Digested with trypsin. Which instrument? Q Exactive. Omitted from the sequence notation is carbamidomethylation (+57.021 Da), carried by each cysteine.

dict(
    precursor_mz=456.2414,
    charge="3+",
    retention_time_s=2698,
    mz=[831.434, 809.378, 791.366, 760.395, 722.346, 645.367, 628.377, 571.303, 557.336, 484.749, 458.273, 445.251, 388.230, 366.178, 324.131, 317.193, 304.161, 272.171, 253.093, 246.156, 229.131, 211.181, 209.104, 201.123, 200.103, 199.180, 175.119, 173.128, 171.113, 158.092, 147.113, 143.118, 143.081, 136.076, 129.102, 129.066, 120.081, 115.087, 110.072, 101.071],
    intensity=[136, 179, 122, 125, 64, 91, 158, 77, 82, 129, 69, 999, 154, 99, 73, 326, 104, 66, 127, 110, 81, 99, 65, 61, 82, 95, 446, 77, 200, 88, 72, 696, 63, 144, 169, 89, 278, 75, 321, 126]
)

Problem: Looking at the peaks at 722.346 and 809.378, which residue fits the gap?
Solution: The separation is 87.032, consistent with serine (S) at residue mass 87.032.

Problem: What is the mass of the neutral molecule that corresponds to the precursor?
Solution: Multiplying (m/z − 1.00728) by 3 gives a neutral mass of 1365.702 Da.

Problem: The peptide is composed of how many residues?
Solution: 14 residues long.

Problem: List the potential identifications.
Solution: GLLDHADSLGAAAR, high

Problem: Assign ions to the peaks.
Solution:
  175.12 y1
  246.16 y2
  317.19 y3
  388.23 y4
  445.25 y5
  645.37 y7
  760.40 y8
  831.43 y9
  484.75 y10²⁺
  171.11 b2
  304.16 b6²⁺
  722.35 b7
  809.38 b8
  158.09 y1-NH3
  229.13 y2-NH3
  791.37 b8-H2O
  143.12 a2
  101.07 int GA-CO
  115.09 int AA-CO
  129.07 int GA
  143.08 int AA
  173.13 int SL-CO
  200.10 int GAA
  201.12 int SL
  209.10 int HA
  253.09 int DH
  324.13 int DHA
  366.18 int LDH
  110.07 imm(H)

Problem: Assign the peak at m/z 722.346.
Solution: That peak, m/z 722.346, is b7: the first 7 residues (GLLDHAD), charge 1+.

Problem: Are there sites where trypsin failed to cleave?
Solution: The peptide contains none.

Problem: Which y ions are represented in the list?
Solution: y1, y2, y3, y4, y5, y7, y8, y9 and y10.

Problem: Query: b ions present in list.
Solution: b2, b6, b7 and b8.